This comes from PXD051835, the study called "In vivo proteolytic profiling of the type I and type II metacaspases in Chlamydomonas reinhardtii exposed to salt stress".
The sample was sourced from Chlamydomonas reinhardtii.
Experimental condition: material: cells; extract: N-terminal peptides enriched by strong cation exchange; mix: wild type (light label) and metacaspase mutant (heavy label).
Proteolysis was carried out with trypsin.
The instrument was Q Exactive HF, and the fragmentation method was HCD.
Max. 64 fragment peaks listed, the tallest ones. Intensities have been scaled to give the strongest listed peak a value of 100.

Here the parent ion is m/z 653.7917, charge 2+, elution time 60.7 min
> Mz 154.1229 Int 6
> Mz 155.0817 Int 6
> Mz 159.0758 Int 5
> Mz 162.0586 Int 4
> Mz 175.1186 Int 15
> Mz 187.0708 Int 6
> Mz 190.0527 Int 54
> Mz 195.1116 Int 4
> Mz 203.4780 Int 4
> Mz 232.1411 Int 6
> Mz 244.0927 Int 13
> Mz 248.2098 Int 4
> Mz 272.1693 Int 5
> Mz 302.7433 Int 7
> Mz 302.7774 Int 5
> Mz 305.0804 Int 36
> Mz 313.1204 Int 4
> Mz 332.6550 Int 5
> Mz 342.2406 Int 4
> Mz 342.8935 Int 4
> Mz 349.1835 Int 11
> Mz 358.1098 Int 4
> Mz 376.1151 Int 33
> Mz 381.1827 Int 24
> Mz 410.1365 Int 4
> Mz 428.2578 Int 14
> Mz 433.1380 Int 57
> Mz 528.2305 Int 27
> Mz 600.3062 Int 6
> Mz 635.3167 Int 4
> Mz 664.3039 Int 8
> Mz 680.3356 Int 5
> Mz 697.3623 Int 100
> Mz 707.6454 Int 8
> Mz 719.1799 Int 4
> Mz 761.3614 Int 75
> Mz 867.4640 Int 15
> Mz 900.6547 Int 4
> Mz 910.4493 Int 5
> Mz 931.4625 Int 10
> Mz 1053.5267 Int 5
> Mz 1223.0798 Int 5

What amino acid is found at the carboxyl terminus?
R = arginine.

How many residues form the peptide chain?
12 amino acid residues.

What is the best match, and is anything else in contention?
[+42.0106]-M[+15.9949]DAGLPPASSM[+15.9949]R
Estimated probability: 99%
Runners-up: -

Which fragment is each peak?
AS internal = 159.0758; a1 = 162.0586; y1 = 175.1186; DA internal = 187.0708; b1 = 190.0527; PP internal = 195.1116; DAG internal = 244.0927; b2 = 305.0804; y6^2 = 332.6550; y7-64^2 = 349.1835; b3-18 = 358.1098; b3 = 376.1151; y7^2 = 381.1827; b4 = 433.1380; y6-64 = 600.3062; y6 = 664.3039; y7-64 = 697.3623; y7 = 761.3614; y9-64 = 867.4640; y9 = 931.4625; y11-64 = 1053.5267

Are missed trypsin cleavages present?
The peptide contains none.

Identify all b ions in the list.
b1, b2, b3 and b4.